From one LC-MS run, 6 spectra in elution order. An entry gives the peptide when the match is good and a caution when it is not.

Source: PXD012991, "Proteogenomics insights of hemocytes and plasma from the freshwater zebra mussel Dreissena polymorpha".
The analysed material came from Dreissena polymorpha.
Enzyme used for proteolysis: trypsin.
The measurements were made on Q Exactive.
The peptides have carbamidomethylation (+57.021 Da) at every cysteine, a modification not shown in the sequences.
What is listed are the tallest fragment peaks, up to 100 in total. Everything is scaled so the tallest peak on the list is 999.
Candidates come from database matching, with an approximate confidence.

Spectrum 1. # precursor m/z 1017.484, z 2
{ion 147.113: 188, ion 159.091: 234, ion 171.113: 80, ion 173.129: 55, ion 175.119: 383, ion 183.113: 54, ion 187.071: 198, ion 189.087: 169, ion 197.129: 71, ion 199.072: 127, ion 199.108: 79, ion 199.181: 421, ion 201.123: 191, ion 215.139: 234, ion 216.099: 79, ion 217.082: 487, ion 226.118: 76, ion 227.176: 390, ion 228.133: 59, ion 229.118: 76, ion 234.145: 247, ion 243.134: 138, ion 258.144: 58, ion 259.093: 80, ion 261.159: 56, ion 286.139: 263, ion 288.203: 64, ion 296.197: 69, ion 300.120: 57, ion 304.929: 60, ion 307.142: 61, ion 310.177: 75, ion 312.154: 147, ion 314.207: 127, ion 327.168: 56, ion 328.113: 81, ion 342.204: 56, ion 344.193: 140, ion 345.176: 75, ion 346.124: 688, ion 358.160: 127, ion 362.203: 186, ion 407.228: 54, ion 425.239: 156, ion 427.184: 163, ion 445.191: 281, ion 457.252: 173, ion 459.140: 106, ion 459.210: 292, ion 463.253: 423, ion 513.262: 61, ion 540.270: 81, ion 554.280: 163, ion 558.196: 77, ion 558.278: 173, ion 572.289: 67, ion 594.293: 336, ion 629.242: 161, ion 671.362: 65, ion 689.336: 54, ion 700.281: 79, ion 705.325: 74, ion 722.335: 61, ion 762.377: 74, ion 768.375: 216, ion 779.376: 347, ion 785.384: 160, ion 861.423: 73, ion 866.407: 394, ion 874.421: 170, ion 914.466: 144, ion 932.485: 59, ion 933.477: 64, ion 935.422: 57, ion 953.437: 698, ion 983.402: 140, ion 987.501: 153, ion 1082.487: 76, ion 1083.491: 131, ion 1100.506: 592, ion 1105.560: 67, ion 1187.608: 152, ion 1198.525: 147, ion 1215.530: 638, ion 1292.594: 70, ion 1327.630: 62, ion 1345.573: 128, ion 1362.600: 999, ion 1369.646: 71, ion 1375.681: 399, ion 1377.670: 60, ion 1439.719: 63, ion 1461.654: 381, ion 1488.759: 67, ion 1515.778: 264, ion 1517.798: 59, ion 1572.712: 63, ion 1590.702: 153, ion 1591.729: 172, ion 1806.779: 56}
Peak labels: 147.113 y1; 173.129 internal-LS-CO; 183.113 internal-LS-H2O; 189.087 internal-SE-CO; 199.072 internal-SE-H2O; 199.181 a2; 201.123 internal-LS; 216.099 internal-QS; 217.082 internal-SE; 227.176 b2; 229.118 internal-EV; 234.145 y2; 259.093 internal-EE; 296.197 b3-H2O; 314.207 b3; 328.113 internal-SEE-H2O; 344.193 y3-H2O; 345.176 y3-NH3; 346.124 internal-SEE; 358.160 internal-EEV; 362.203 y3; 425.239 b4-H2O; 445.191 internal-SEEV; 459.210 internal-LSEE; 463.253 y4; 554.280 b5-H2O; 572.289 b5; 594.293 y5; 671.362 b6; 705.325 y6-NH3; 722.335 y13-H2O(2+); 779.376 y7; 866.407 y8; 935.422 y9-H2O; 953.437 y9; 1082.487 y10-H2O; 1083.491 y10-H2O isotope; 1100.506 y10; 1215.530 y11; 1345.573 y12-NH3; 1362.600 y12; 1461.654 y13; 1572.712 y14-H2O; 1590.702 y14; 1806.779 y16
Likeliest peptide: LLSEEVFDFSSGQMTQSK as its M+1 isotope (prob. 99%)

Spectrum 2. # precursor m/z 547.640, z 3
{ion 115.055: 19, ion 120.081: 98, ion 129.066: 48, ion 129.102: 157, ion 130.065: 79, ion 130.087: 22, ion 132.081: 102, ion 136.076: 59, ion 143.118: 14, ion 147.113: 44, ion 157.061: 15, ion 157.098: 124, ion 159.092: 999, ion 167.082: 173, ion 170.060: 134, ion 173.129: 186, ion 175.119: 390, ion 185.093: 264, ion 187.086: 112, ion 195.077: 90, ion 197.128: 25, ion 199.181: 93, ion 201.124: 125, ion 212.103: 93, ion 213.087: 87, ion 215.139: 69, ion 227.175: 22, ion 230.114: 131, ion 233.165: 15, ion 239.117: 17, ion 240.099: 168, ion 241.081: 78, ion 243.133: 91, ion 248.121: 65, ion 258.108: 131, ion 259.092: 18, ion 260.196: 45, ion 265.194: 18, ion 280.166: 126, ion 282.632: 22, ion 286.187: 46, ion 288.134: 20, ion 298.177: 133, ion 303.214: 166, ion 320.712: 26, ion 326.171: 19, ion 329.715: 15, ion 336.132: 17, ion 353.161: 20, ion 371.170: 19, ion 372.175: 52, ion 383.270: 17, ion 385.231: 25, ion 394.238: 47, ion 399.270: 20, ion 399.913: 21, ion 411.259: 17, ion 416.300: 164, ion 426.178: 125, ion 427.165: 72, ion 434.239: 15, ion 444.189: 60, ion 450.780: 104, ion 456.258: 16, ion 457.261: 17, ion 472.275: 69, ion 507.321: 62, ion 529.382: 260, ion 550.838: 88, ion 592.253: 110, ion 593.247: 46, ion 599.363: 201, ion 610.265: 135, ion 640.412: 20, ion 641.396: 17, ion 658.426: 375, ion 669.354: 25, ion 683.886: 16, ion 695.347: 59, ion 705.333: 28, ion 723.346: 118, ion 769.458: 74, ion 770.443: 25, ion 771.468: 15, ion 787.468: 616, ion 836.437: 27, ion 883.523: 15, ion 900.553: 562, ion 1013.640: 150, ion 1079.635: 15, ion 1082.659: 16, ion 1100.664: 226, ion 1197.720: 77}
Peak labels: 157.098 internal-PS-CO; 159.092 Imm-W; 167.082 internal-PS-H2O; 173.129 internal-SI-CO; 175.119 y1; 185.093 internal-PS; 199.181 internal-IL-CO; 201.124 internal-SI; 215.139 internal-LE-CO; 227.175 internal-IL; 230.114 a2; 240.099 b2-H2O; 241.081 b2-NH3; 243.133 internal-LE; 258.108 b2; 259.092 internal-EE; 265.194 y4(2+); 280.166 internal-PSI-H2O; 286.187 y2-NH3; 298.177 internal-PSI; 303.214 y2; 320.712 y5-H2O(2+); 329.715 y5(2+); 353.161 internal-WPS-H2O; 371.170 internal-WPS; 372.175 internal-LEE; 385.231 y6-H2O(2+); 394.238 y6(2+); 399.270 y3-NH3; 399.913 y10(3+); 411.259 internal-PSIL; 416.300 y3; 426.178 b3-H2O; 427.165 b3-NH3; 444.189 b3; 450.780 y7(2+); 507.321 y8(2+); 529.382 y4; 550.838 y9(2+); 599.363 y10(2+); 610.265 b5-H2O; 640.412 y5-H2O; 641.396 y5-NH3; 658.426 y5; 683.886 y11-NH3(2+); 723.346 b6-H2O; 769.458 y6-H2O; 770.443 y6-NH3; 787.468 y6; 836.437 b7-H2O; 883.523 y7-NH3; 900.553 y7; 1013.640 y8; 1082.659 y9-H2O; 1100.664 y9; 1197.720 y10
Likeliest peptide: QEWPSILEELLKR (prob. 75%)

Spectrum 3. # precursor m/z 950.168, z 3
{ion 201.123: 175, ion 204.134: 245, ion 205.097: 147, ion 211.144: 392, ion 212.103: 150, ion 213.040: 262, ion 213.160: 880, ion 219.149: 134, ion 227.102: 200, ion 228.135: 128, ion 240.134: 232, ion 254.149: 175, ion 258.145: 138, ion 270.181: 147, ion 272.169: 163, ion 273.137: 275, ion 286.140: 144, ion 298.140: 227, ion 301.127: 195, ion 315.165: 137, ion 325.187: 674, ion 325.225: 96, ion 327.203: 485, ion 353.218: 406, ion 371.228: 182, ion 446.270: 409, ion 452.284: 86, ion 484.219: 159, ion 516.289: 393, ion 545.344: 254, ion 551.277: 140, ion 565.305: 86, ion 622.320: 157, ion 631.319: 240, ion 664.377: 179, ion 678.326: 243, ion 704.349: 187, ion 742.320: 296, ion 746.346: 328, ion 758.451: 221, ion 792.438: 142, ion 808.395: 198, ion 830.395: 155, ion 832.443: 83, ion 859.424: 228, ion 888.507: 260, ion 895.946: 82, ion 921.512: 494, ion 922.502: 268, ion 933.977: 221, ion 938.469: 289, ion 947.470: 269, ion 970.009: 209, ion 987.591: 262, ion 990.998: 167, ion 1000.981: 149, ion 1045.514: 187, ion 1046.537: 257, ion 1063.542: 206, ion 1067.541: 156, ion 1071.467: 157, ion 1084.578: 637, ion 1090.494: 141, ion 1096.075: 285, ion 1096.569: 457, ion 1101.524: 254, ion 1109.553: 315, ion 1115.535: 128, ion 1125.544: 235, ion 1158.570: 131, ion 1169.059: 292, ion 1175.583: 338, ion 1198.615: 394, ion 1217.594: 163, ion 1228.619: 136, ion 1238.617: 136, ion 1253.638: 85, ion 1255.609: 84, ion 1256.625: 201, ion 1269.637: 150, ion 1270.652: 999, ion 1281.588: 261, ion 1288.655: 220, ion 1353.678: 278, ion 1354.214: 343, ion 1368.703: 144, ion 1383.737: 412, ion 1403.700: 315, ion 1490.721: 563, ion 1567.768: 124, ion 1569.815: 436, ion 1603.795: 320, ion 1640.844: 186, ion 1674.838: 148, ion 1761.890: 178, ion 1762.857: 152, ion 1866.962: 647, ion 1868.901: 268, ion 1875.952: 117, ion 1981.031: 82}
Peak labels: 213.160 b2; 240.134 internal-GTV-H2O; 258.145 internal-GTV; 270.181 b3; 286.140 internal-VGE; 298.140 internal-PEA; 315.165 internal-GTVG; 325.187 internal-PIN; 353.218 b4-H2O; 371.228 b4; 446.270 y4; 452.284 b5-H2O; 484.219 internal-PEAW; 545.344 y5; 551.277 internal-PINPE; 622.320 internal-PINPEA; 758.451 y7; 921.512 y8; 933.977 y15(2+); 990.998 y16(2+); 1067.541 y9-NH3; 1084.578 y9; 1096.075 y18(2+); 1096.569 y18(2+) isotope; 1253.638 y10-NH3; 1270.652 y10; 1383.737 y11; 1569.815 y12; 1640.844 y13; 1866.962 y15
Likeliest peptide: VIGTVGEPINPEAWLWYYNVVGNKK as its M+2 isotope (prob. 98%)

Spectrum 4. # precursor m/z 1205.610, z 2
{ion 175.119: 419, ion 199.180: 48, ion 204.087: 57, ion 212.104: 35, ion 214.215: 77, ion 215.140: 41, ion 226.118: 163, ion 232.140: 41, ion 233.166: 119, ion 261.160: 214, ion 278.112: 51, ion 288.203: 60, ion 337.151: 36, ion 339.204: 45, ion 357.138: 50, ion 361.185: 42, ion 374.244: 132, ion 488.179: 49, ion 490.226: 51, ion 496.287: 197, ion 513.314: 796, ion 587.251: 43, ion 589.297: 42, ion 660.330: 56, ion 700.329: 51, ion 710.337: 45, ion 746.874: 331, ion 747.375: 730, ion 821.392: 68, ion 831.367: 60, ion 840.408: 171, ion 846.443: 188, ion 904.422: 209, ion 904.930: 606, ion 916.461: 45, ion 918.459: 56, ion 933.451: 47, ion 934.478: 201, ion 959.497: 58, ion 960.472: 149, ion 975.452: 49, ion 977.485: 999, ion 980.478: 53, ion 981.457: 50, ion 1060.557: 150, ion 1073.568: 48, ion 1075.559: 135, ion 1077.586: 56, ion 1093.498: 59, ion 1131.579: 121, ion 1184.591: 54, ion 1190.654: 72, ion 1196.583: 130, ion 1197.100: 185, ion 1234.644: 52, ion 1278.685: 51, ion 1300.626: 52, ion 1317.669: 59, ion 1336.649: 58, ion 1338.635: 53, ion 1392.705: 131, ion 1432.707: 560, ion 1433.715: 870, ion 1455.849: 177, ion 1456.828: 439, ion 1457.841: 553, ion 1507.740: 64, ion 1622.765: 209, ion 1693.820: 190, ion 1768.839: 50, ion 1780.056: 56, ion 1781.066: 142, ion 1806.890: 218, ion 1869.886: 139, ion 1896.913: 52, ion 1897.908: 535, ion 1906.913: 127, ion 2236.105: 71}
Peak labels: 175.119 y1; 233.166 a2; 261.160 b2; 288.203 y2; 339.204 internal-PQI; 374.244 b3; 496.287 y4-NH3; 513.314 y4; 746.874 y12(2+); 747.375 y12(2+) isotope; 846.443 y7; 904.422 y15(2+); 904.930 y15(2+) isotope; 960.472 y8-NH3; 977.485 y8; 1073.568 b9; 1131.579 y19(2+); 1196.583 parent-NH3(2+); 1317.669 b11; 1336.649 y11; 1432.707 b12; 1433.715 b12 isotope; 1896.913 b16; 1897.908 b16 isotope
Likeliest peptide: FLILDEADRMLDMGFEPQIR as its M+1 isotope (prob. 99%)

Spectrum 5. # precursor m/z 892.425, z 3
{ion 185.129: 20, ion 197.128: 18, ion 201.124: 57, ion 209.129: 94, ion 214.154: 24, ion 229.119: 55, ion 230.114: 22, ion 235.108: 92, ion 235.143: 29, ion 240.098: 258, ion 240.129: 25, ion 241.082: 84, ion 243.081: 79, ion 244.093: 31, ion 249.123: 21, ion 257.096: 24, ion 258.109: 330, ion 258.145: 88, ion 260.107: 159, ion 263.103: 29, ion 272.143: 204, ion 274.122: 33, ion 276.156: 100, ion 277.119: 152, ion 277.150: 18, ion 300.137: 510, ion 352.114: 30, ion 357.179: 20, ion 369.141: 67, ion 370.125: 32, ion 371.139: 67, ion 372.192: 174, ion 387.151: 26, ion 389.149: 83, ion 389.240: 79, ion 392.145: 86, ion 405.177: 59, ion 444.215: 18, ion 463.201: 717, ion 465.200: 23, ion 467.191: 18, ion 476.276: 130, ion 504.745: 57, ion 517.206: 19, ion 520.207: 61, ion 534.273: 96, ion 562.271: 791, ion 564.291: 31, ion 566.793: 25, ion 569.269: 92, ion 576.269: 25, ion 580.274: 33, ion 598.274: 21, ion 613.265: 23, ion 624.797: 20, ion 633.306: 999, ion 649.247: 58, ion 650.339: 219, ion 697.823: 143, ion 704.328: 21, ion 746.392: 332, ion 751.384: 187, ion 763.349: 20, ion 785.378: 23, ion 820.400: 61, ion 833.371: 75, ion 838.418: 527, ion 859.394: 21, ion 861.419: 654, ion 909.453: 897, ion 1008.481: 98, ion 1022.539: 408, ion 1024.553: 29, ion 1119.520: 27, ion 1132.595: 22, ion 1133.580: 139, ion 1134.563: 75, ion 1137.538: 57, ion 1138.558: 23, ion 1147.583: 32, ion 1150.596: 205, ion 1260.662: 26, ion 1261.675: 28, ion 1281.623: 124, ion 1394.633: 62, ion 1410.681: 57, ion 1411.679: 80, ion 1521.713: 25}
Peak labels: 185.129 internal-AL; 201.124 internal-SL; 229.119 internal-LD; 230.114 internal-EQ-CO; 235.108 internal-DF-CO; 240.098 internal-EQ-H2O; 249.123 internal-FE-CO; 258.109 internal-EQ; 258.145 y2-H2O; 260.107 internal-MQ; 263.103 internal-DF; 272.143 a2; 276.156 y2; 277.119 internal-FE; 300.137 b2; 369.141 internal-EQE-H2O; 371.139 internal-QEM-H2O; 387.151 internal-EQE; 389.149 internal-QEM; 389.240 y3; 392.145 internal-DFE; 405.177 internal-FEQ; 463.201 b3; 476.276 y4; 517.206 internal-QEMQ; 520.207 internal-DFEQ; 534.273 a4; 562.271 b4; 566.793 y11-H2O(2+); 633.306 b5; 650.339 y6; 746.392 b6; 751.384 y7; 820.400 y8-H2O; 838.418 y8; 861.419 b7; 909.453 y9; 1008.481 b8; 1022.539 y10; 1119.520 b9-H2O; 1132.595 y11-H2O; 1133.580 y11-NH3; 1137.538 b9; 1150.596 y11; 1394.633 b11; 1410.681 y13; 1411.679 y13 isotope; 1521.713 y14-NH3
Likeliest peptide: (+26)-LCYVALDFEQEMQIASTSSSLEK (prob. 90%)

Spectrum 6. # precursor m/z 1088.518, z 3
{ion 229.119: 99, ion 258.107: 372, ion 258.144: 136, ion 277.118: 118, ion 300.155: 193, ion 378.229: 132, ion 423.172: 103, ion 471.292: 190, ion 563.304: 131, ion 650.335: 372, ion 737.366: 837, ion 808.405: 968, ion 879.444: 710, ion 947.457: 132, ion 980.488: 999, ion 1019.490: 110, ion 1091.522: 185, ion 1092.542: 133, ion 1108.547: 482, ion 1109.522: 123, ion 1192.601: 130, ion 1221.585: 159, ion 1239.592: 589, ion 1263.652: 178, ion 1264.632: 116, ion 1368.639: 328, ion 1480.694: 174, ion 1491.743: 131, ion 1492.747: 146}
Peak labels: 229.119 b2; 258.107 internal-EQ; 258.144 y2-H2O; 277.118 internal-FE; 300.155 internal-ALD; 423.172 internal-CYV; 563.304 y5; 650.335 y6; 737.366 y7; 808.405 y8; 879.444 y9; 980.488 y10; 1091.522 y11-NH3; 1108.547 y11; 1192.601 b9; 1221.585 y12-H2O; 1239.592 y12; 1263.652 b10; 1368.639 y13; 1491.743 b12; 1492.747 b12 isotope
Likeliest peptide: DIKEK(carb)LCYVALDFEQEMQTAASSSSLEK (prob. 20%) / DIK(carb)EKLCYVALDFEQEMQTAASSSSLEK (prob. 20%)